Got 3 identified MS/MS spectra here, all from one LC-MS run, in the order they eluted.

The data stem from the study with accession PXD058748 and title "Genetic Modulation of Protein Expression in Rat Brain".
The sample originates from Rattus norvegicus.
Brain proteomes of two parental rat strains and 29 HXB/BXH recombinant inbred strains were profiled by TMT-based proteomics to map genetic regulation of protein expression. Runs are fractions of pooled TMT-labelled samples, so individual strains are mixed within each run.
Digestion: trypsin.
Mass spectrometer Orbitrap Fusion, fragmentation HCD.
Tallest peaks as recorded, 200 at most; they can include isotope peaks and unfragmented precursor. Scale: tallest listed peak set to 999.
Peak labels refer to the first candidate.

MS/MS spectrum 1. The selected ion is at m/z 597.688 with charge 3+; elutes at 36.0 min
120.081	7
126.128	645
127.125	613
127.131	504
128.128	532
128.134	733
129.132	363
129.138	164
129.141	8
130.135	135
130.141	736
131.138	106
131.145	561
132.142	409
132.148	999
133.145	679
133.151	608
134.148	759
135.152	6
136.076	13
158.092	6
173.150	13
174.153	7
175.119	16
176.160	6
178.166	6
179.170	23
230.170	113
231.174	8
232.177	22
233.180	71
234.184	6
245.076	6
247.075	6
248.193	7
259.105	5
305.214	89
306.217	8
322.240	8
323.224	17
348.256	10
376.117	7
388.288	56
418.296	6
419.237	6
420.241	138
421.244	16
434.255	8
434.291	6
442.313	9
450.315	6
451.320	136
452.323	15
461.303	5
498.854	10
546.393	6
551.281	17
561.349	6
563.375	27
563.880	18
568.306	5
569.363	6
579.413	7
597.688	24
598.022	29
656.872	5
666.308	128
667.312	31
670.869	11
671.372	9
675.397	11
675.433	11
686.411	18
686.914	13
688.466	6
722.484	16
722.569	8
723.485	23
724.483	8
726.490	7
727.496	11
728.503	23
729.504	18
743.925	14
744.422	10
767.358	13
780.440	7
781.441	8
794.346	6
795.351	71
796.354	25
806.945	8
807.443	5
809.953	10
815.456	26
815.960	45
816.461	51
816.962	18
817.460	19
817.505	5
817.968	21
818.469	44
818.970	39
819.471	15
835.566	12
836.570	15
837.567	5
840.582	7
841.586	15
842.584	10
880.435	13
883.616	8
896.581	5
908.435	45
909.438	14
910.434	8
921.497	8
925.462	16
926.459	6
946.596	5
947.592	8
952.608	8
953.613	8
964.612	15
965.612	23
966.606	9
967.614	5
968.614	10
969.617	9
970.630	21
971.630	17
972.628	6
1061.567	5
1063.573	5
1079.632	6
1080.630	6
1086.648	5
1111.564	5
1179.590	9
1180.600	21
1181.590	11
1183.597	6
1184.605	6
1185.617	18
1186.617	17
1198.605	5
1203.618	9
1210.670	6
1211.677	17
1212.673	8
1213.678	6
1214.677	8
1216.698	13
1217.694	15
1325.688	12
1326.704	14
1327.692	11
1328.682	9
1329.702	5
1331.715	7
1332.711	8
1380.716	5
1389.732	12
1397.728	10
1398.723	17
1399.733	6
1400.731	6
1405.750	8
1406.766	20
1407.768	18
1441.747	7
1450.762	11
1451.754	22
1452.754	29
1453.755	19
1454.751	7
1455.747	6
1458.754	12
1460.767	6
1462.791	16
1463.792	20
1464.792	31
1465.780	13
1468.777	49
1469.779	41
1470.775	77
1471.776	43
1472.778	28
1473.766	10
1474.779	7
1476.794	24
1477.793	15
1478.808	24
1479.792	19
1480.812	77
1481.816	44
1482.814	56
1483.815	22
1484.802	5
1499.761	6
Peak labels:
451.320 → y1
883.616 → y2
442.313 → y2++
498.854 → y3++
563.375 → y4++
686.411 → y6++
420.241 → b1
551.281 → b2
666.308 → b3
795.351 → b4
908.435 → b5
670.869 → b6++
434.291 → y1-NH3
767.358 → a4
880.435 → a5
597.688 → precursor+++
376.117 → internal MDE
675.433 → internal ELK(+304.21)
305.214 → intact tag
126.128 → reporter
127.125 → reporter
127.131 → reporter
128.128 → reporter
128.134 → reporter
129.132 → reporter
129.138 → reporter
129.141 → reporter
130.135 → reporter
130.141 → reporter
131.138 → reporter
131.145 → reporter
132.142 → reporter
132.148 → reporter
133.145 → reporter
133.151 → reporter
134.148 → reporter
135.152 → reporter
306.217 → intact tag M+1
421.244 → b1 M+1
452.323 → y1 M+1
563.880 → y4++ M+1
598.022 → precursor+++ M+1
667.312 → b3 M+1
671.372 → b6++ M+1
686.914 → y6++ M+1
796.354 → b4 M+1
909.438 → b5 M+1
910.434 → b5 M+2
Potential peptides:
- (+304.21)-DMDELK(+304.21)K(+304.21), 0.99
Explained intensity: 80%
Bonds covered: 6 of 6
Protein: Sodium/potassium-transporting ATPase subunit alpha-1 (Atp1a1, P06685)
Observed mass: 1790.042 Da

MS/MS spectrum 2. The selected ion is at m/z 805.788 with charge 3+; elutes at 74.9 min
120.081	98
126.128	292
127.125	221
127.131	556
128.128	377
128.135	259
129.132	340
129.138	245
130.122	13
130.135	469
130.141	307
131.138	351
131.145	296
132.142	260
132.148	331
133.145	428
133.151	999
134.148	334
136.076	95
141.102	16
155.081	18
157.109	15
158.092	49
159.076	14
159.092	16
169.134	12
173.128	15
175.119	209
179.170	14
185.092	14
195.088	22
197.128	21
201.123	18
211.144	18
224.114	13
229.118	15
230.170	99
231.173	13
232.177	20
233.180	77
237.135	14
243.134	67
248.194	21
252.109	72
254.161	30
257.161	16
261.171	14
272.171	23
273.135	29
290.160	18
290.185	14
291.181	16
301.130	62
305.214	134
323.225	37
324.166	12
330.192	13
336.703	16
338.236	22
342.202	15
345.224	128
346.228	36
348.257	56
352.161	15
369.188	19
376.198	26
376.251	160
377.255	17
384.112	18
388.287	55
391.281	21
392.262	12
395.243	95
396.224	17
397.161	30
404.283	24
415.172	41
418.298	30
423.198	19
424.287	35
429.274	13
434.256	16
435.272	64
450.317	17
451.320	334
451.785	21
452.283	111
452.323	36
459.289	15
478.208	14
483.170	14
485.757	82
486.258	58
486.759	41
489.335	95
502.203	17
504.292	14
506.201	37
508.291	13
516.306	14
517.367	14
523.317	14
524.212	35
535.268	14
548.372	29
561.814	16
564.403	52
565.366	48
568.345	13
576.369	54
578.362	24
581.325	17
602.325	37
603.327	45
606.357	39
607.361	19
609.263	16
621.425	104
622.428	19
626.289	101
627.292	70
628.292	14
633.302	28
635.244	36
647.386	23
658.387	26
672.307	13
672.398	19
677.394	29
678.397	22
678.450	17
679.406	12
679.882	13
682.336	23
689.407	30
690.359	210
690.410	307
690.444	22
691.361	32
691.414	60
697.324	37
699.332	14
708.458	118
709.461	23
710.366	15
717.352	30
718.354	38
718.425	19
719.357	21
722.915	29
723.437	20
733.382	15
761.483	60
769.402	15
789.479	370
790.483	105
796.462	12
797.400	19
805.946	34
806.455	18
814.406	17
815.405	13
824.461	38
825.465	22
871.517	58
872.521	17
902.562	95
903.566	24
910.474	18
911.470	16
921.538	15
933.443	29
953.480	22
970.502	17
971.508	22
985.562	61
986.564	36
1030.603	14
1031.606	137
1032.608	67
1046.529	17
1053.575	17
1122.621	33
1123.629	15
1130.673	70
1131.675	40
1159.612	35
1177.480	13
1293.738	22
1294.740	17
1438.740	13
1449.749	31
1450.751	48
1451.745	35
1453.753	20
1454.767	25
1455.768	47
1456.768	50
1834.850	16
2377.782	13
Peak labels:
451.320 → y1
564.403 → y2
621.425 → y3
708.458 → y4
871.517 → y5
985.562 → y6
1122.621 → y7
561.814 → y7++
376.251 → b1
489.335 → b2
576.369 → b3
690.410 → b4
789.479 → b5
902.562 → b6
1031.606 → b7
1130.673 → b8
1293.738 → b9
690.444 → y4-H2O
672.398 → b4-H2O
348.257 → a1
548.372 → a3
761.483 → a5
342.202 → internal VIE
415.172 → internal YHN
502.203 → internal HNYS
136.076 → Y immonium
305.214 → intact tag
126.128 → reporter
127.125 → reporter
127.131 → reporter
128.128 → reporter
128.135 → reporter
129.132 → reporter
129.138 → reporter
130.135 → reporter
130.141 → reporter
131.138 → reporter
131.145 → reporter
132.142 → reporter
132.148 → reporter
133.145 → reporter
133.151 → reporter
134.148 → reporter
377.255 → b1 M+1
452.323 → y1 M+1
622.428 → y3 M+1
691.414 → b4 M+1
709.461 → y4 M+1
790.483 → b5 M+1
872.521 → y5 M+1
903.566 → b6 M+1
986.564 → y6 M+1
1032.608 → b7 M+1
1123.629 → y7 M+1
1131.675 → b8 M+1
1294.740 → b9 M+1
Potential peptides:
- (+304.21)-ALSNVIEVYHNYSGIK(+304.21), 0.99
Explained intensity: 67%
Bonds covered: 15 of 15
Protein: Protein S100-A8 (S100a8, P50115)
Observed mass: 2414.342 Da

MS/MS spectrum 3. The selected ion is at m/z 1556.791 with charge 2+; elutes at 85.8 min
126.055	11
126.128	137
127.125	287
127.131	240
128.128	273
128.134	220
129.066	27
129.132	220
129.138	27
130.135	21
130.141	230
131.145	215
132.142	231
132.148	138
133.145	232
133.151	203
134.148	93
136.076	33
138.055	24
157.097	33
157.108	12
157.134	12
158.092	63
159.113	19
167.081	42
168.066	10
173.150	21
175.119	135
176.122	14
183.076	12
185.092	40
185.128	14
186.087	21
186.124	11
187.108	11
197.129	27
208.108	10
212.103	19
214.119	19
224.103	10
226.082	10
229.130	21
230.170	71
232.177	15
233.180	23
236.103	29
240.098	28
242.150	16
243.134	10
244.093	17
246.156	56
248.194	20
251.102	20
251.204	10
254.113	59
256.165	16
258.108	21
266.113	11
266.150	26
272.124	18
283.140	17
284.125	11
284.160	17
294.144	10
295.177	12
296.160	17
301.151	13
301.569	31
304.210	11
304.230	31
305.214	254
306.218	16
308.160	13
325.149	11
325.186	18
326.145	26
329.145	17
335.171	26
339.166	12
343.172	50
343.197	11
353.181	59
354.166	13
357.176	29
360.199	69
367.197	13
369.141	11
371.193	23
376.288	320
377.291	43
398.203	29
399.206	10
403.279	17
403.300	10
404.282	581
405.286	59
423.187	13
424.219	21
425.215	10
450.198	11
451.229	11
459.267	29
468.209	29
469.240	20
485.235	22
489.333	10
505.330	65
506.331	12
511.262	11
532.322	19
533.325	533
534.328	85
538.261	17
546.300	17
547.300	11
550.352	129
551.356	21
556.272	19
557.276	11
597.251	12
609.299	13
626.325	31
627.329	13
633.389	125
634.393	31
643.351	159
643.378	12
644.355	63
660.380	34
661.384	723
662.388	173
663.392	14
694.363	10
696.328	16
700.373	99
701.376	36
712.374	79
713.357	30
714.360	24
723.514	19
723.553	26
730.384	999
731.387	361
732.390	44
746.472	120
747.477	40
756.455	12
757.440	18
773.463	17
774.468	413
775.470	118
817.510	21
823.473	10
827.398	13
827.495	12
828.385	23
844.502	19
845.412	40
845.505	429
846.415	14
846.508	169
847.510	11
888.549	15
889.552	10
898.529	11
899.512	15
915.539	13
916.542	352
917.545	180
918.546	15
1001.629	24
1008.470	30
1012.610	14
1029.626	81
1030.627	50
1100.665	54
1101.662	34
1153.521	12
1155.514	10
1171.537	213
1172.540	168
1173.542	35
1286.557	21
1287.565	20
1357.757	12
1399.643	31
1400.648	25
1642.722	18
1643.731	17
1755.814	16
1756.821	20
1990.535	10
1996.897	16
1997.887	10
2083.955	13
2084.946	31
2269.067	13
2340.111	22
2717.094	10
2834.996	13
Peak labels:
175.119 → y1
246.156 → y2
360.199 → y3
459.267 → y4
546.300 → y5
643.351 → y6
730.384 → y7
845.412 → y8
1008.470 → y9
1171.537 → y10
1286.557 → y11
1399.643 → y12
1642.722 → y14
1755.814 → y15
2083.955 → y18
404.282 → b1
533.325 → b2
661.384 → b3
774.468 → b4
845.505 → b5
916.542 → b6
1029.626 → b7
1100.665 → b8
1357.757 → b10
157.108 → y1-H2O
158.092 → y1-NH3
229.130 → y2-NH3
343.172 → y3-NH3
626.325 → y6-NH3
712.374 → y7-H2O
713.357 → y7-NH3
827.398 → y8-H2O
828.385 → y8-NH3
1153.521 → y10-H2O
643.378 → b3-H2O
756.455 → b4-H2O
757.440 → b4-NH3
827.495 → b5-H2O
898.529 → b6-H2O
899.512 → b6-NH3
376.288 → a1
505.330 → a2
633.389 → a3
746.472 → a4
817.510 → a5
888.549 → a6
1001.629 → a7
157.097 → internal SP-CO
157.134 → internal IA-CO
159.113 → internal SV-CO
167.081 → internal SP-H2O
185.092 → internal SP
185.128 → internal IA
186.087 → internal NA
186.124 → internal VN-CO
187.108 → internal SV
214.119 → internal VN
226.082 → internal NE-H2O
240.098 → internal EQ-H2O
242.150 → internal QI
243.134 → internal EL
244.093 → internal NE
254.113 → internal SPS-H2O
256.165 → internal IAA
258.108 → internal EQ
266.150 → internal PSV-H2O
272.124 → internal SPS
283.140 → internal SVN-H2O
284.160 → internal PSV
301.151 → internal SVN
329.145 → internal AQE
339.166 → internal ELN-H2O
353.181 → internal EQI-H2O
357.176 → internal ELN
371.193 → internal EQI
398.203 → internal PSVN
469.240 → internal PSVNA
485.235 → internal QELN
136.076 → Y immonium
305.214 → intact tag
126.128 → reporter
127.125 → reporter
127.131 → reporter
128.128 → reporter
128.134 → reporter
129.132 → reporter
129.138 → reporter
130.135 → reporter
130.141 → reporter
131.145 → reporter
132.142 → reporter
132.148 → reporter
133.145 → reporter
133.151 → reporter
134.148 → reporter
176.122 → y1 M+1
306.218 → intact tag M+1
377.291 → a1 M+1
399.206 → internal PSVN M+1
405.286 → b1 M+1
506.331 → a2 M+1
534.328 → b2 M+1
547.300 → y5 M+1
627.329 → y6-NH3 M+1
634.393 → a3 M+1
644.355 → y6 M+1
662.388 → b3 M+1
663.392 → b3 M+2
714.360 → y7-NH3 M+1
731.387 → y7 M+1
732.390 → y7 M+2
747.477 → a4 M+1
775.470 → b4 M+1
846.415 → y8 M+1
846.508 → b5 M+1
847.510 → b5 M+2
889.552 → a6 M+1
917.545 → b6 M+1
918.546 → b6 M+2
1030.627 → b7 M+1
1101.662 → b8 M+1
1172.540 → y10 M+1
1173.542 → y10 M+2
1287.565 → y11 M+1
1400.648 → y12 M+1
1643.731 → y14 M+1
1756.821 → y15 M+1
2084.946 → y18 M+1
Potential peptides:
- (+304.21)-VEQIAAIAQELNELDYYDSPSVNAR, 0.99
Explained intensity: 89%
Bonds covered: 22 of 24
Protein: Alpha-actinin-1 (Actn1, Q9Z1P2)
Observed mass: 3111.567 Da